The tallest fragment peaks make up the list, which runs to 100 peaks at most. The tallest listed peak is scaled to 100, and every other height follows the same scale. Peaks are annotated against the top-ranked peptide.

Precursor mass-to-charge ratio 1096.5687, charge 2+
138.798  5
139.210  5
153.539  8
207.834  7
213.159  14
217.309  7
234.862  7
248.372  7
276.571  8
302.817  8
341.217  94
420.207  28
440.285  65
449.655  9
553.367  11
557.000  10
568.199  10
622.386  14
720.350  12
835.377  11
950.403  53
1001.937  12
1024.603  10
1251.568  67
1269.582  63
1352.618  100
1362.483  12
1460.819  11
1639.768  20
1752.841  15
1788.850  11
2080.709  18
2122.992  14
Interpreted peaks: b2 = 213.159, b3 = 341.217, y4 = 420.207, b4 = 440.285, b5 = 553.367, b6-H2O = 622.386, y7 = 720.350, y8 = 835.377, y9 = 950.403, y12 = 1251.568, y13 = 1352.618, y16 = 1639.768, y17 = 1752.841
Best match: VLQVLSSLTSTIDDSNVGTDK
Probability correct: 0.99
Formula: C92H158N24O37 | Calculated mass: 2191.1220 Da | Error: +0.4 ppm | Matched intensity: 68% | Bonds covered: 10 of 20 | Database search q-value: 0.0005 | Precursor neutral mass: 2191.123 Da

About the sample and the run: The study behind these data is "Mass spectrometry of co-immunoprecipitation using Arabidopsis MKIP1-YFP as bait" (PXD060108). In terms of species, the sample is from Arabidopsis thaliana. Sample conditions: strain: Col-0; extract: anti-YFP co-immunoprecipitate. The peptides result from digestion with trypsin. MS/MS acquired on Q Exactive. Fragment m/z values are singly charged equivalents where a charge could be assigned, and as recorded otherwise.